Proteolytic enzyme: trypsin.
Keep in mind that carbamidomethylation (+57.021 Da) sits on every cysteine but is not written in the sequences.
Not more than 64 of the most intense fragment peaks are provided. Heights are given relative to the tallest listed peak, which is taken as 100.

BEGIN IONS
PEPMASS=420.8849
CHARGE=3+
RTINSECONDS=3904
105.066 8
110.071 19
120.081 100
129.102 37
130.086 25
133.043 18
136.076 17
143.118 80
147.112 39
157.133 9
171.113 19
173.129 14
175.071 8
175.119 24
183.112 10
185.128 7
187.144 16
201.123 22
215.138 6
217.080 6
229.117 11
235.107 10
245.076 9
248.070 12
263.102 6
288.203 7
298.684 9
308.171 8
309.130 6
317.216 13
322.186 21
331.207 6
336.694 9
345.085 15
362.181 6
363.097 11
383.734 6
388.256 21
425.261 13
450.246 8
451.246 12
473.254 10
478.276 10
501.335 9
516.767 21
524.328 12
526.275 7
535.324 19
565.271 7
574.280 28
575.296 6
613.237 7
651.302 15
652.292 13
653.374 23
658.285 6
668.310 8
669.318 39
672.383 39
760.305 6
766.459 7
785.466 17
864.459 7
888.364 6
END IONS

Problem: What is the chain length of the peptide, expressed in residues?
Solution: Residues: 11.

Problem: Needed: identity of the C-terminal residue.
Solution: It is lysine (K).

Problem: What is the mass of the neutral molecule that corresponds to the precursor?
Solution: That works out to 1259.633 Da: (m/z − 1.00728) × 3.

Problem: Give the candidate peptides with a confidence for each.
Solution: IDSCIHFAGLK, probability 99%

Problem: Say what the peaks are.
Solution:
- imm H, 110.071
- imm F, 120.081
- y(1)-H2O, 129.102
- y(1)-NH3, 130.086
- imm C(cam), 133.043
- y(1), 147.112
- a(2), 201.123
- b(2), 229.117
- y(3), 317.216
- y(6)^2+, 336.694
- int(DSC-H2O), 345.085
- int(DSC), 363.097
- y(4), 388.256
- y(8)^2+, 473.254
- y(9)^2+, 516.767
- y(5), 535.324
- y(10)-H2O^2+, 565.271
- y(10)^2+, 574.280
- y(6), 672.383
- y(7), 785.466
Further peaks fit a co-eluting peptide: FDETIEVHIR, 3+, precursor 420.22. Ions: y(1) 175.119, b(2) 263.102, y(2) 288.203, y(3) 425.261, y(4) 524.328, y(5) 653.374, y(6) 766.459